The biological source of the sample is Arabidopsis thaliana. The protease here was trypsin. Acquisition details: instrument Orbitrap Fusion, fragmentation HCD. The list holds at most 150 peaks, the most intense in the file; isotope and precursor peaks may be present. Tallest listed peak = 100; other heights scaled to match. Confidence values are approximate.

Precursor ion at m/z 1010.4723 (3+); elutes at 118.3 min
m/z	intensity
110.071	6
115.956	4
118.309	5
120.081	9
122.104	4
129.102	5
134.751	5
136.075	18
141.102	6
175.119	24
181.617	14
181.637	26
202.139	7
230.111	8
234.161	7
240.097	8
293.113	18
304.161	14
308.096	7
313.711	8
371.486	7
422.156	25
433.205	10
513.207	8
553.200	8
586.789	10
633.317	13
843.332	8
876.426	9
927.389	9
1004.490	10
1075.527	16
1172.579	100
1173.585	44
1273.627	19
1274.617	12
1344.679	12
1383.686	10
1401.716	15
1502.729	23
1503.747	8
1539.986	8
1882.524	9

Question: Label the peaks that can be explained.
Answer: 175.12 y1, 304.16 y2, 433.21 y3, 633.32 y5, 1004.49 y8, 1075.53 y9, 1172.58 y10, 586.79 y10++, 1273.63 y11, 1344.68 y12, 1502.73 y14, 293.11 b2, 422.16 b3, 553.20 b4, 927.39 b7, 1383.69 y13-H2O, 120.08 imm F, 136.08 imm Y, 1173.59 y10 M+1

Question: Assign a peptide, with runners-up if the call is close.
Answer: {"YEEMVQFMEQLVTGATPAEELTVEER": "firm"}

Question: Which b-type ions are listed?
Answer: b2, b3, b4 and b7.

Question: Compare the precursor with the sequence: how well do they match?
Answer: Calculation gives m/z 1010.4755, hence an error of -3.1 ppm.

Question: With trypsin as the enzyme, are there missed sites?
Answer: Zero missed sites.

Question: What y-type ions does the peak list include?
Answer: y1, y2, y3, y5, y8, y9, y10, y11, y12 and y14.